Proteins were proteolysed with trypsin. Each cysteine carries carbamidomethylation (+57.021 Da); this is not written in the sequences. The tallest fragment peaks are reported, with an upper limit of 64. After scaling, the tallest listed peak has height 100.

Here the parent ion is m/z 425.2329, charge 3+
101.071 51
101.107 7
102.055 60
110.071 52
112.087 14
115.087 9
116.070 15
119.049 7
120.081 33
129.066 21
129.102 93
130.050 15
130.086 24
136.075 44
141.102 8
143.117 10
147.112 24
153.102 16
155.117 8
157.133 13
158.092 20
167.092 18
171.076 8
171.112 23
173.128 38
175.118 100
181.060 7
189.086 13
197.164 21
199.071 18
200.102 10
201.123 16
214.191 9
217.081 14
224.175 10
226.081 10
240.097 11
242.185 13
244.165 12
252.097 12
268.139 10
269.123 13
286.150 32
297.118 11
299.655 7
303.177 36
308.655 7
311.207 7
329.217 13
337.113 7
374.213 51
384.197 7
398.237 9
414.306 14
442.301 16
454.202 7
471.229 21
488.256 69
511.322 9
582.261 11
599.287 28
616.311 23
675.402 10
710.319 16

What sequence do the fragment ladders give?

Taking the precursor at m/z 425.2329 with its charge of 3+, we get a neutral mass of 1272.677 Da.

From a start of water plus a proton (19.018), the y ions read from the C-terminal end:
y1 175.118: +156.100 = R
y2 303.177: +128.059 = Q
y3 374.213: +71.036 = A
y4 488.256: +114.043 = N
y5 616.311: +128.055 = Q
Mass difference, last y ion to MH+: 657.37 = a gap (residues unknown)

From a start of one proton (1.007), the b ions read from the N-terminal end:
b2 242.185: +241.178 = tentatively K + L/I, order unknown
b3 329.217: +87.032 = S
b4 442.301: +113.084 = L/I

Given the precursor mass, the b ion at 442.301 and the y ion at 616.311 break bonds that are 216.08 apart: tentatively D + T, or E + S, order unknown

Sequence with mass gaps: <gap 241.178>SL<gap 216.08>QNAQR. Any L could be I.

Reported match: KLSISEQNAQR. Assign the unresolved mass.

Gap 241.178 -> KL (241.179)
Gap 216.08 -> SE (216.075)
Total: 1272.679 Da calculated, 1272.677 Da from the precursor.

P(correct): 0.99
Fragment assignments: y1 (175.118); y2 (303.177); y3 (374.213); y4 (488.256); y5 (616.311); b2 (242.185); b3 (329.217); b4 (442.301); y1-NH3 (158.092); y2-NH3 (286.150); y4-NH3 (471.229); y5-NH3 (599.287); b2-H2O (224.175); b3-H2O (311.207); b5-H2O (511.322); a1 (101.107); a2 (214.191); a4 (414.306); Imm-Q (101.071); Imm-E (102.055); Imm-R-NH3 (112.087)